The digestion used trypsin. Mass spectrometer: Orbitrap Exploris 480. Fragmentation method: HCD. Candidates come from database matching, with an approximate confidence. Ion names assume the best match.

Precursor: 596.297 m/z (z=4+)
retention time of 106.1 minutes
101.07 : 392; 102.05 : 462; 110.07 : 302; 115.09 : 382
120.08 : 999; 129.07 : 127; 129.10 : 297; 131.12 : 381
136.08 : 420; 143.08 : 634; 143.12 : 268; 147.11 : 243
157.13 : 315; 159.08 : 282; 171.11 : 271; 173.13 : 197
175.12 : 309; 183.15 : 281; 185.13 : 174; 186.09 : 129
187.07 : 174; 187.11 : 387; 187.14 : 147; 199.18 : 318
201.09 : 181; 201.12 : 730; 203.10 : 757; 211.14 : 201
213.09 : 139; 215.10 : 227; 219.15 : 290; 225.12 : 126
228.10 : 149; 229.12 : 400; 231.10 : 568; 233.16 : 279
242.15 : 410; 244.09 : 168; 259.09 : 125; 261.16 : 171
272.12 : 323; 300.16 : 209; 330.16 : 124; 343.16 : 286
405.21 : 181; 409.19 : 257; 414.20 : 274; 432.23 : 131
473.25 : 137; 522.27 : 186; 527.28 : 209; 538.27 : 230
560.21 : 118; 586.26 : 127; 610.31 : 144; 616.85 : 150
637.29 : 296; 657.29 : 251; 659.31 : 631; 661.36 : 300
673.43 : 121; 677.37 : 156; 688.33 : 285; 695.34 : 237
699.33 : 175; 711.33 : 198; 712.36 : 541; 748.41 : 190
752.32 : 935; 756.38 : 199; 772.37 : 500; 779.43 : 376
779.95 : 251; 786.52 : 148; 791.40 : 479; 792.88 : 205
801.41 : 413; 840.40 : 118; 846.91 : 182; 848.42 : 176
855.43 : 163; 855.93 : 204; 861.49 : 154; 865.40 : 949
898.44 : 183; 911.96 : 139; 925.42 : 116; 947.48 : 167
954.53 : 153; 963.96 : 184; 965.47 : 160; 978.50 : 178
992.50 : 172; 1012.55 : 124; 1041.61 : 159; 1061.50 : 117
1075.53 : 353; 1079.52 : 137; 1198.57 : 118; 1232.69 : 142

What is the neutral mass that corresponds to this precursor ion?
2381.159 Da, the result of (m/z minus 1.00728) times 4.

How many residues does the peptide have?
A total of 21 residues.

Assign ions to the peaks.
101.07: Q immonium, 102.05: E immonium, 110.07: H immonium, 129.10: y1-H2O+, 136.08: Y immonium, 147.11: y1+, 203.10: a2+, 213.09: b2-H2O+, 231.10: b2+, 300.16: y8+++, 432.23: y4+, 560.21: b5+, 791.40: y14++, 846.91: y15-NH3++, 855.43: y15++, 855.93: y15++ M+1, 898.44: y8+, 911.96: y16++, 925.42: b9-H2O+, 947.48: y17++, 1061.50: y9+, 1198.57: y10+

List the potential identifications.
TEEEALQAAIQHYLSHEGPMK
Assignment confidence: 0.90
Likely interfering peptide: AAEAAIANPLLDDISM(ox)R, charge 3, m/z 596.30; its peaks: 143.08: b2+, 175.12: y1+, 272.12: b3+, 343.16: b4+, 409.19: y3+, 414.20: b5+, 522.27: y4+, 527.28: b6+, 637.29: y5+, 712.36: b8+, 752.32: y6+, 865.40: y7+